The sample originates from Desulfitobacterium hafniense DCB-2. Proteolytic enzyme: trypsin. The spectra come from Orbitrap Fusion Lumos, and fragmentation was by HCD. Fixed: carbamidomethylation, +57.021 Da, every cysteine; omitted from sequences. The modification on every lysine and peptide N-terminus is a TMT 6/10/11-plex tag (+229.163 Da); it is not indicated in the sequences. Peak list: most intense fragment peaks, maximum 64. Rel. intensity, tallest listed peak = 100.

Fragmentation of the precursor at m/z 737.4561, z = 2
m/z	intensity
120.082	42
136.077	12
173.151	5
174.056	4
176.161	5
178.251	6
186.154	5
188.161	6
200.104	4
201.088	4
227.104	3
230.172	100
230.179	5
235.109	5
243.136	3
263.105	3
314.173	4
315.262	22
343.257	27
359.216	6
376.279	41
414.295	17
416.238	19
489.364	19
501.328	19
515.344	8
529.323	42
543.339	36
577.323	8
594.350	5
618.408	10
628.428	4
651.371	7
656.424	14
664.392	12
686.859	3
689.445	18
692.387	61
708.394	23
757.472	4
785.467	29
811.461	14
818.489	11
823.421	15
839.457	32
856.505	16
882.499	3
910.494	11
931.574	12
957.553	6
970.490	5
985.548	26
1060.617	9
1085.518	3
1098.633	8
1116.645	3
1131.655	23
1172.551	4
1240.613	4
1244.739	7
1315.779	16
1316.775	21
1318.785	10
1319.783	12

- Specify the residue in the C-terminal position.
  Lysine [K].

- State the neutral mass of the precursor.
  It is 1472.898 Da, since (m/z − 1.00728) × 2 gives that value.

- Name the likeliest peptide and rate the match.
  IAELEAELK
Chance of being right: 99%
Alternatives: none

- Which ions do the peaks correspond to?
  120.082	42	unknown
136.077	12	unknown
173.151	5	unknown
174.056	4	unknown
176.161	5	unknown
178.251	6	unknown
186.154	5	unknown
188.161	6	unknown
200.104	4	unknown
201.088	4	unknown
227.104	3	unknown
230.172	100	cleaved tag
230.179	5	unknown
235.109	5	unknown
243.136	3	unknown
263.105	3	unknown
314.173	4	internal-AEL
315.262	22	a1+
343.257	27	b1+
359.216	6	unknown
376.279	41	y1+
414.295	17	b2+
416.238	19	unknown
489.364	19	y2+
501.328	19	unknown
515.344	8	a3+
529.323	42	unknown
543.339	36	b3+
577.323	8	unknown
594.350	5	unknown
618.408	10	y3+
628.428	4	a4+
651.371	7	unknown
656.424	14	b4+
664.392	12	unknown
686.859	3	unknown
689.445	18	y4+
692.387	61	unknown
708.394	23	unknown
757.472	4	a5+
785.467	29	b5+
811.461	14	unknown
818.489	11	y5+
823.421	15	unknown
839.457	32	unknown
856.505	16	b6+
882.499	3	unknown
910.494	11	unknown
931.574	12	y6+
957.553	6	a7+
970.490	5	unknown
985.548	26	b7+
1060.617	9	y7+
1085.518	3	unknown
1098.633	8	b8+
1116.645	3	unknown
1131.655	23	y8+
1172.551	4	unknown
1240.613	4	unknown
1244.739	7	unknown
1315.779	16	unknown
1316.775	21	unknown
1318.785	10	unknown
1319.783	12	unknown